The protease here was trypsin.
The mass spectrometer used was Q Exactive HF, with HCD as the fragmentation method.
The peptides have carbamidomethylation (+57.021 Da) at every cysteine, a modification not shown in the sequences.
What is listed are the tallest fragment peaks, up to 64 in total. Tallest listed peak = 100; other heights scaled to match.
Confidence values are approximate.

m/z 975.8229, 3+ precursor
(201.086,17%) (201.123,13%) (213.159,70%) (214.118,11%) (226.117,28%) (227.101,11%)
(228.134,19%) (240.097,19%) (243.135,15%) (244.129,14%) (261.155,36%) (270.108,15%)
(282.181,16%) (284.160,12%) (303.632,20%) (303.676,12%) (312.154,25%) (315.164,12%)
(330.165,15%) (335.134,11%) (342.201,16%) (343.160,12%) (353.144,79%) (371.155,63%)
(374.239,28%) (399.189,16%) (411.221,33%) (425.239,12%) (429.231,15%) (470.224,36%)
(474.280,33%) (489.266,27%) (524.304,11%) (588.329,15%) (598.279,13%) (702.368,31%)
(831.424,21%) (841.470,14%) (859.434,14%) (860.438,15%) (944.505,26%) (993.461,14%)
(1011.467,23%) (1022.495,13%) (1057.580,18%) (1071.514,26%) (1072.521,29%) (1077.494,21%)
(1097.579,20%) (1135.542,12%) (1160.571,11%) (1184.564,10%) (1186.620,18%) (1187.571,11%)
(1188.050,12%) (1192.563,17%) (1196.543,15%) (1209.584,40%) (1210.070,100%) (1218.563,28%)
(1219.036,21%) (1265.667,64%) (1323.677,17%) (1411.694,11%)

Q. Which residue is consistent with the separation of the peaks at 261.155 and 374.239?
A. The peaks are 113.084 apart, matching leucine or isoleucine (L/I) with residue mass 113.084.

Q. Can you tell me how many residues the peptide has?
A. A total of 25 residues.

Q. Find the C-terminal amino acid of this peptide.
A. K, lysine.

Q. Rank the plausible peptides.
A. VLESINVQM[+15.9949]DENTLHEILNEVDLNK (99%)

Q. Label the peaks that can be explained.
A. 213.159 [b2] | 244.129 [y2-17] | 261.155 [y2] | 312.154 [internal-LES-18] | 315.164 [internal-SIN] | 330.165 [internal-LES] | 342.201 [b3] | 343.160 [internal-NEV] | 374.239 [y3] | 411.221 [b4-18] | 429.231 [b4] | 489.266 [y4] | 524.304 [b5-18] | 588.329 [y5] | 831.424 [y7] | 944.505 [y8] | 1057.580 [y9] | 1077.494 [y18-17^2] | 1135.542 [y19^2] | 1160.571 [b20-18^2] | 1186.620 [y10] | 1192.563 [y20^2] | 1210.070 [b21-18^2] | 1323.677 [y11]

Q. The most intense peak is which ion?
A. m/z 1210.070 is labelled b21-18^2, which refers to the first 21 residues (VLESINVQMDENTLHEILNEV), charge 2+ after loss of water.

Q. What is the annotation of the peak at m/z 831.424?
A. For m/z 831.424, the assignment is y7: the last 7 residues (NEVDLNK), charge 1+.

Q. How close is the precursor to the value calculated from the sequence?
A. The m/z should be 975.8218 in theory, so the error is +1.1 ppm.